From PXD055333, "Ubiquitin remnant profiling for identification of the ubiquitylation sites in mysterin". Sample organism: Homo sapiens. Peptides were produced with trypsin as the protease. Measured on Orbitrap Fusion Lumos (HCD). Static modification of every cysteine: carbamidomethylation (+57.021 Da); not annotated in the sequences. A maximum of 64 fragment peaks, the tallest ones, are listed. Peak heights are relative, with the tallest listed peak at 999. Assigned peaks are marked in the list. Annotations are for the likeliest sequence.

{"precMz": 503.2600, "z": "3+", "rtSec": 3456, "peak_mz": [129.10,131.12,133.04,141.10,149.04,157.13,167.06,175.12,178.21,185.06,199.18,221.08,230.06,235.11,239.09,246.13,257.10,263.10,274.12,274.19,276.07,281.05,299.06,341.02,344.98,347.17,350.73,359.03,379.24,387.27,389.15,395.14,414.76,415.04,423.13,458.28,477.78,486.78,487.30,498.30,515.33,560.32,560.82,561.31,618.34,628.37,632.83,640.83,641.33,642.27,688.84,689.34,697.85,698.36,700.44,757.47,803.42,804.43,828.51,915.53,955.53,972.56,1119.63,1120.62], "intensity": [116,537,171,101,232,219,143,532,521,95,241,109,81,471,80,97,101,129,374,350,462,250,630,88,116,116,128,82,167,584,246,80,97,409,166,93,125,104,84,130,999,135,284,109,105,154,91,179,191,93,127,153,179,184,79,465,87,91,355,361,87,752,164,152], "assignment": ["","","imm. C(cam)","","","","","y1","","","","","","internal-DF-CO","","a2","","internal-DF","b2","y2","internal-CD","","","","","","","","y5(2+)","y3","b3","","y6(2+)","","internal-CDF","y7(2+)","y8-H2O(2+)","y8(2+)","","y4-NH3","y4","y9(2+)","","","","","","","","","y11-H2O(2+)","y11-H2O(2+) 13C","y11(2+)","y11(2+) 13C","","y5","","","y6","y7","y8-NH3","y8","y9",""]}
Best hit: LCDFGSAK(+114.04)QLVR, 99%
PTMs: a diglycine remnant of ubiquitin on K8
Molecular formula: C64H106N20O20S
Bonds covered: 11 of 11
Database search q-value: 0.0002
Observed mass: 1506.758 Da
Order not shown by the fragments: none